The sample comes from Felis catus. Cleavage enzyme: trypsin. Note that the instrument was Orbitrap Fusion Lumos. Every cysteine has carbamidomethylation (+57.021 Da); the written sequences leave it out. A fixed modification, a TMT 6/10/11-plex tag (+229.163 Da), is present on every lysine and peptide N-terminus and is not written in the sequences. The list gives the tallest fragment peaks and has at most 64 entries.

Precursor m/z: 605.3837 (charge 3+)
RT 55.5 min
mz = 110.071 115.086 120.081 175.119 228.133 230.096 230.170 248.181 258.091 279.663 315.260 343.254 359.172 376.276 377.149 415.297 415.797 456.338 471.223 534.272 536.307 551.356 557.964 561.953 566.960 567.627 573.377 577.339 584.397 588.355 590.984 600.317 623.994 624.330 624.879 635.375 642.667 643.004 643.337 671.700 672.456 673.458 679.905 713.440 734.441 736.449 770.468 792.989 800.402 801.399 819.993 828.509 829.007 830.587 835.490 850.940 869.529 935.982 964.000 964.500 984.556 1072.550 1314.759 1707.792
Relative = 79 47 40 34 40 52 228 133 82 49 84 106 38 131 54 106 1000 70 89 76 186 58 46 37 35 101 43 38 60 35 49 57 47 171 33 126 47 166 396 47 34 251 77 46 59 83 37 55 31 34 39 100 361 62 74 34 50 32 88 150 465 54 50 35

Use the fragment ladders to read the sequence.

The precursor appears at m/z 605.3837 with charge 3+; its neutral mass is 1813.129 Da.

The b series is read from the N-terminus and starts from a proton (1.007):
b1 343.254: +342.247 = L/I with the terminal +229.16
b2 456.338: +113.084 = L/I
b3 584.397: +128.059 = Q
b4 713.440: +129.043 = E
b5 770.468: +57.028 = G
b6 869.529: +99.061 = V
b7 984.556: +115.027 = D
Gap between the last b ion and the whole peptide (MH+, less water): 811.57 = an unread stretch

Together the steps give LLQEGVD{811.57}, with each open stretch written as its mass. Read L as L or I.

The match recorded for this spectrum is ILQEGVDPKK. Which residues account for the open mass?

PK[+229.1629]K[+229.1629] accounts for the 811.57 gap (calc. 811.569).
Whole peptide: calculated 1813.128 Da, measured 1813.129.

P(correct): 99%
Annotation: whole tag (230.170), a1 (315.260), b1 (343.254), y1 (376.276), y3^2+ (415.797), b2 (456.338), y6^2+ (551.356), b3 (584.397), y8^2+ (679.905), b4 (713.440), y9^2+ (736.449), b5 (770.468), y3 (830.587), b6 (869.529), b7 (984.556)